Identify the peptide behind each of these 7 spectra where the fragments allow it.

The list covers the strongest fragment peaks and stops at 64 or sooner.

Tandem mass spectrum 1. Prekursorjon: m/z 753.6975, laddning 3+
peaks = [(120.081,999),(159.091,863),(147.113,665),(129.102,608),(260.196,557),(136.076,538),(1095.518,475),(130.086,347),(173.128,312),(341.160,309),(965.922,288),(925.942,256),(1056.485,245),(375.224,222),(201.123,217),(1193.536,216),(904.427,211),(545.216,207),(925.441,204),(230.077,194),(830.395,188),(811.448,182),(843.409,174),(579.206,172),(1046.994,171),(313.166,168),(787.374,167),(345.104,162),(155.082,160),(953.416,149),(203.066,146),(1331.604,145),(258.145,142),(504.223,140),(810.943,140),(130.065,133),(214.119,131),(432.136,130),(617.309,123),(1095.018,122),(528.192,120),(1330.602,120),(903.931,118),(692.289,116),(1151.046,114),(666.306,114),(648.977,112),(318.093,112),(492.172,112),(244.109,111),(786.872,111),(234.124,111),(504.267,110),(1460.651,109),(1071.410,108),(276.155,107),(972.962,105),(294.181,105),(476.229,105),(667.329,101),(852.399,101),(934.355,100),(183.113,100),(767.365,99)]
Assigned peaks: 120.081 F immonium | 129.102 y1-18 | 130.086 y1-17 | 136.076 Y immonium | 147.113 y1 | 214.119 b2 | 258.145 y2-18 | 276.155 y2 | 375.224 y3 | 830.395 y14^2+ | 903.931 y15^2+ | 904.427 y15^2+ isotope | 1056.485 b18^2+
Peptide: VNTHFSFPMRLDMSGYVEK via the M+1 peak
How sure: 90%
Observed mass: 2258.071 Da (M+1 peak) | Residues the ladder does not order: V1-N2, T3-H4, S6-Y16

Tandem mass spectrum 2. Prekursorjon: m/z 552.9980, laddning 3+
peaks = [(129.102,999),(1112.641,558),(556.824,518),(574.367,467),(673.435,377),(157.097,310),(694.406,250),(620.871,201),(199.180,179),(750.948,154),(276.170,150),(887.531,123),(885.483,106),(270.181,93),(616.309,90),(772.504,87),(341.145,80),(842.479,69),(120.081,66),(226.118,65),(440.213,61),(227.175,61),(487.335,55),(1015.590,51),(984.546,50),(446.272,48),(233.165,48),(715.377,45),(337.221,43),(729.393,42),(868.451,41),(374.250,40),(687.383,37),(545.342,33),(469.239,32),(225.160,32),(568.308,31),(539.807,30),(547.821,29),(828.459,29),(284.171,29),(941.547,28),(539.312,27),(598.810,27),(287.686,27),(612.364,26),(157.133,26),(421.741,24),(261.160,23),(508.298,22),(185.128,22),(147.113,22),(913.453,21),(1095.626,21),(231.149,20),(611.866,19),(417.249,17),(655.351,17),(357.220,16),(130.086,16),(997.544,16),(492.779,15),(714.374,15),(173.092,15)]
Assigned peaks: 120.081 F immonium | 129.102 a1 | 130.086 y1-17 | 147.113 y1 | 157.097 b1 | 226.118 internal PQ | 233.165 internal IF-28 | 261.160 internal IF | 270.181 b2 | 276.170 internal FK | 287.686 y5^2+ | 337.221 y6^2+ | 341.145 internal PQD | 357.220 y3-17 | 374.250 y3 | 417.249 b3 | 440.213 internal PQDV | 469.239 internal KPQD | 487.335 y4 | 492.779 b8^2+ | 508.298 y9^2+ | 545.342 b4 | 547.821 y10-18^2+ | 556.824 y10^2+ | 574.367 y5 | 611.866 y11-18^2+ | 612.364 y11-17^2+ | 620.871 y11^2+ | 673.435 y6 | 694.406 y12^2+ | 750.948 y13^2+ | 772.504 y7 | 868.451 b7-17 | 885.483 b7 | 887.531 y8 | 984.546 b8 | 1015.590 y9 | 1112.641 y10
Peptide: [Carbamyl]-LIFKPQDVVSIRAK
How sure: 90%
Observed mass: 1655.972 Da | Residues the ladder does not order: R12-A13

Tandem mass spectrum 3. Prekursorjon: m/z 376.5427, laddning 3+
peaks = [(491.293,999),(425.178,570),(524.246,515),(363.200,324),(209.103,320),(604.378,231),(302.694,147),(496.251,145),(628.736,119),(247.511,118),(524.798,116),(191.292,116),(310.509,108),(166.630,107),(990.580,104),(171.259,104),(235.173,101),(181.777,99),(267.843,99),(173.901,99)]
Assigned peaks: 209.103 b2 | 302.694 y5^2+ | 425.178 b4 | 491.293 y4 | 496.251 a5 | 524.246 b5 | 604.378 y5
Peptide: HATDVITSRK
How sure: 85%
Observed mass: 1126.606 Da | Residues the ladder does not order: H1-A2, T3-D4, T7-K10

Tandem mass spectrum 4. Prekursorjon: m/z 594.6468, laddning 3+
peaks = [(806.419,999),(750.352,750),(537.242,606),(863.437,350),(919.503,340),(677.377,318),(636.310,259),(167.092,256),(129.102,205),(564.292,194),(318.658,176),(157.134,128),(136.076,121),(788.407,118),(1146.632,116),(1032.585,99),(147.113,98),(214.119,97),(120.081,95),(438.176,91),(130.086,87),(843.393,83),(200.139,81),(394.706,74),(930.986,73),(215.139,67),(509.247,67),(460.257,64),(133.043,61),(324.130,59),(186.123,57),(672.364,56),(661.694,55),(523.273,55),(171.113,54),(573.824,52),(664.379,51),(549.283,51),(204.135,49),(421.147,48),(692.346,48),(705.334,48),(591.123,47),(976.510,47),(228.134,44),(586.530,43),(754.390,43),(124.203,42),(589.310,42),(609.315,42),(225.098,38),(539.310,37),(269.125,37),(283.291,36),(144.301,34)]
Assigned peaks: 129.102 y1-18 | 130.086 y1-17 | 133.043 C(cam) immonium | 147.113 y1 | 167.092 a1 | 186.123 internal NV-28 | 200.139 internal NL-28 | 214.119 internal NV | 228.134 internal NL | 269.125 b4^2+ | 318.658 b5^2+ | 324.130 b2 | 394.706 y6-18^2+ | 421.147 b3-17 | 438.176 b3 | 460.257 y7^2+ | 509.247 a4 | 537.242 b4 | 564.292 y4 | 573.824 y9^2+ | 636.310 b5 | 664.379 y11-17^2+ | 677.377 y5 | 750.352 b6 | 788.407 y6-18 | 806.419 y6 | 863.437 b7 | 919.503 y7 | 1032.585 y8 | 1146.632 y9
Peptide: [Carbamidomethyl]-HENVVNLIEIC[Carbamidomethyl]RTK
How sure: 60%
Not ruled out: H[Carbamidomethyl]ENVVNLIEIC[Carbamidomethyl]RTK, probability 10%
Observed mass: 1780.919 Da

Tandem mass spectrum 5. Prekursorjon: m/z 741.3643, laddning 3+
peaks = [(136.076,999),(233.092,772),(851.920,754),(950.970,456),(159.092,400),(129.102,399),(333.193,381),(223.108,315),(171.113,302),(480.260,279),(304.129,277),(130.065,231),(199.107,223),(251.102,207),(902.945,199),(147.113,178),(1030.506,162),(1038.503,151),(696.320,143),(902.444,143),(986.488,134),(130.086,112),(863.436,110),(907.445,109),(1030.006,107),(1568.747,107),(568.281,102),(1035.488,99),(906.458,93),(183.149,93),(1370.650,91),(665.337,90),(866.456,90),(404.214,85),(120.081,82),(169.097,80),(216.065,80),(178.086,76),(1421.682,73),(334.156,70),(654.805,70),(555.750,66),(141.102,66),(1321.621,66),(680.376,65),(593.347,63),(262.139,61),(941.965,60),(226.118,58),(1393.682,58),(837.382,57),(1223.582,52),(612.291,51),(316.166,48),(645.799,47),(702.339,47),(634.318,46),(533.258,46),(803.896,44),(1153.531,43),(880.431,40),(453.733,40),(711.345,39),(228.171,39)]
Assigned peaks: 120.081 F immonium | 129.102 y1-18 | 130.086 y1-17 | 136.076 Y immonium | 141.102 internal AP-28 | 147.113 y1 | 159.092 W immonium | 169.097 internal AP | 171.113 internal PT-28 | 199.107 internal PT | 223.108 a2 | 226.118 internal PQ | 233.092 b2-18 | 251.102 b2 | 304.129 b3-18 | 316.166 y2-17 | 333.193 y2 | 334.156 internal FW | 480.260 y3 | 593.347 y4 | 612.291 b12-18^2+ | 634.318 y16^3+ | 665.337 internal PQRPAN[Deamidated] | 680.376 y5 | 851.920 y14^2+ | 866.456 y6 | 902.444 y15^2+ | 902.945 y15^2+ isotope | 941.965 y16-18^2+ | 950.970 y16^2+ | 986.488 y17^2+ | 1030.006 y18^2+ | 1030.506 y18^2+ isotope | 1038.503 y8 | 1153.531 y9 | 1223.582 b12-18 | 1321.621 y11
Peptide: YSAPTPQRPAN[Deamidated]GDWSIFWK
How sure: 90%
Observed mass: 2221.071 Da | Residues the ladder does not order: P6-R8, P9-A10, G12-D13

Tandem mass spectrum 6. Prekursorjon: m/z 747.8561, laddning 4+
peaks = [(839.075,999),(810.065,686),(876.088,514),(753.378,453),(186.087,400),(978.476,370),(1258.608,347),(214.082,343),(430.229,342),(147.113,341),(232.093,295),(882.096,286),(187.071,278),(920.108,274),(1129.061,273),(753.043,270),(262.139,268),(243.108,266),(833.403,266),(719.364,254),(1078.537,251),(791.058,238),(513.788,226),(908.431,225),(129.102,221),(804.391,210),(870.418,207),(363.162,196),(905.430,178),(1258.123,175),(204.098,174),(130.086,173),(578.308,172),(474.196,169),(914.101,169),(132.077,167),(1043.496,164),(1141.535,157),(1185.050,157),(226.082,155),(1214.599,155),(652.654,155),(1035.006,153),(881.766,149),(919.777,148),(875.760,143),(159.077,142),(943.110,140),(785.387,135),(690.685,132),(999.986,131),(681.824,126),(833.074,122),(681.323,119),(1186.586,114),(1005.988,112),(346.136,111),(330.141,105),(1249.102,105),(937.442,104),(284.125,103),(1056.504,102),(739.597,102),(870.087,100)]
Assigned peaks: 129.102 y1-18 | 130.086 y1-17 | 147.113 y1 | 159.077 internal AS | 186.087 internal NA | 187.071 internal AD | 204.098 a2 | 214.082 b2-18 | 232.093 b2 | 243.108 internal NQ | 262.139 y2 | 284.125 internal PAD | 330.141 internal SNQ | 346.136 b3 | 430.229 y4 | 474.196 b4 | 513.788 y11^2+ | 578.308 y12^2+ | 652.654 y20^3+ | 719.364 y22^3+ | 753.043 y23^3+ | 753.378 y23^3+ isotope | 791.058 y24^3+ | 810.065 y25^3+ | 839.075 y26^3+ | 881.766 y27^3+ | 882.096 y27^3+ isotope | 919.777 y28^3+ | 920.108 y28^3+ isotope | 978.476 y20^2+ | 1078.537 y22^2+ | 1129.061 y23^2+ | 1214.599 y25^2+ | 1249.102 y26-18^2+
Peptide: [Carbamidomethyl]-SSNQSGNTSLNASGAERDEARGAGLAPADK
How sure: 40%
Observed mass: 2987.395 Da

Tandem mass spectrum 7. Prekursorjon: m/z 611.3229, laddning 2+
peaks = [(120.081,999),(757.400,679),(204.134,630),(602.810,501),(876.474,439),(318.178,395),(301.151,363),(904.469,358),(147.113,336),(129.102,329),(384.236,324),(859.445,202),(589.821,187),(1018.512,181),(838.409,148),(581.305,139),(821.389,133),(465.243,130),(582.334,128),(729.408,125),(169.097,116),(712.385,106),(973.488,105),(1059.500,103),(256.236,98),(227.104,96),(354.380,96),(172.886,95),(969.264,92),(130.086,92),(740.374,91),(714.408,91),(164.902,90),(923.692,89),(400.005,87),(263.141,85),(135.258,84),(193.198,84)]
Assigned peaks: 120.081 F immonium | 129.102 y1-18 | 130.086 y1-17 | 147.113 y1 | 204.134 y2 | 227.104 internal PE | 301.151 y3-17 | 318.178 y3 | 384.236 b3 | 465.243 y4 | 602.810 precursor-17^2+ | 729.408 a6 | 740.374 b6-17 | 757.400 b6 | 821.389 y7-17 | 838.409 y7 | 876.474 a7 | 904.469 b7 | 1018.512 b8
Peptide: [Carbamyl]-RALPEFFNGK
How sure: 80%
Observed mass: 1220.631 Da

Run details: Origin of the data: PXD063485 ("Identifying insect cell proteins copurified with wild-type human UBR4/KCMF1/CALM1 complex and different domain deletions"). The specimen is from Trichoplusia ni. The sample: strain: High Five cells; material: purified recombinant human UBR4/KCMF1/CALM1 complex with copurified insect proteins; extract: HisTrap affinity and size-exclusion purification. Peptides were generated by digestion with trypsin. The mass spectrometer used was Orbitrap Exploris 480, with HCD as the fragmentation method.